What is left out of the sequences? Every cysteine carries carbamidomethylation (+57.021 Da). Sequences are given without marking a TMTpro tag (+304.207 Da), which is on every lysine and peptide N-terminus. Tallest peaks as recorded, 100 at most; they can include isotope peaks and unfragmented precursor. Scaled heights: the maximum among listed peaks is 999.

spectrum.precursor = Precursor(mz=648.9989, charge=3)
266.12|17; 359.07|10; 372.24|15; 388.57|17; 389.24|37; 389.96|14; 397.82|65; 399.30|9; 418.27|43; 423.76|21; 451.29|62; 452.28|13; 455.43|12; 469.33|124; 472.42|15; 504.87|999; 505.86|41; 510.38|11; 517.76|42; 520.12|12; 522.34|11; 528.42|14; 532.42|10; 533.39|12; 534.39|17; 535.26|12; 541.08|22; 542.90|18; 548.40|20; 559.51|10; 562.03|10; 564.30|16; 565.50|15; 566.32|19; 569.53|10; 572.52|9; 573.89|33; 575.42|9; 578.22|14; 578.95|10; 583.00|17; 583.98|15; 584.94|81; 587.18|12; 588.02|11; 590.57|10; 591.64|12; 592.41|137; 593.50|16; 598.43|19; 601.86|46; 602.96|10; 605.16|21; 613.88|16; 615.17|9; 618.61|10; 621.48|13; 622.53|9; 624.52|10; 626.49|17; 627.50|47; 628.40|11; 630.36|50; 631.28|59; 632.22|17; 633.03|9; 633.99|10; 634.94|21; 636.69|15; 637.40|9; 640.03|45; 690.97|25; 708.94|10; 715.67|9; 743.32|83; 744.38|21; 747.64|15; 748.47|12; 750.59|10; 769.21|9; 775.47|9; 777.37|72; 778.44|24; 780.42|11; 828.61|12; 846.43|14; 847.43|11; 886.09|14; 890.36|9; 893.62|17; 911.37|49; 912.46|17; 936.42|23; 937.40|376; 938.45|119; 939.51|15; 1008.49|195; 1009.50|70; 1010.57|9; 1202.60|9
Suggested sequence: IPDFCPPAPDQIDR (confident)
PTMs: only the fixed ones
Mass error: +0.7 ppm
Species: Homo sapiens
Precursor neutral mass: 1943.975 Da
Order not shown by the fragments: P2-D3, P7-A8, P9-R14
Peak labels: 418.27 is b1; 469.33 is b5^2; 504.87 is y9^2; 584.94 is y10^2; 601.86 is b8^2; 630.36 is b3; 743.32 is y6; 744.38 is y6 isotope; 777.37 is b4; 778.44 is b4 isotope; 911.37 is y8; 912.46 is y8 isotope; 937.40 is b5; 938.45 is b5 isotope; 1008.49 is y9; 1009.50 is y9 isotope

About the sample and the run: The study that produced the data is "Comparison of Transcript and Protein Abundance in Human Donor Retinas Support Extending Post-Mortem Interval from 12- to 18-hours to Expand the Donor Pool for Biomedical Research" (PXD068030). Species: Homo sapiens. Digest: trypsin. Acquisition details: instrument Orbitrap Eclipse, fragmentation CID. Fragment masses are of low resolution, good to about 0.5 m/z.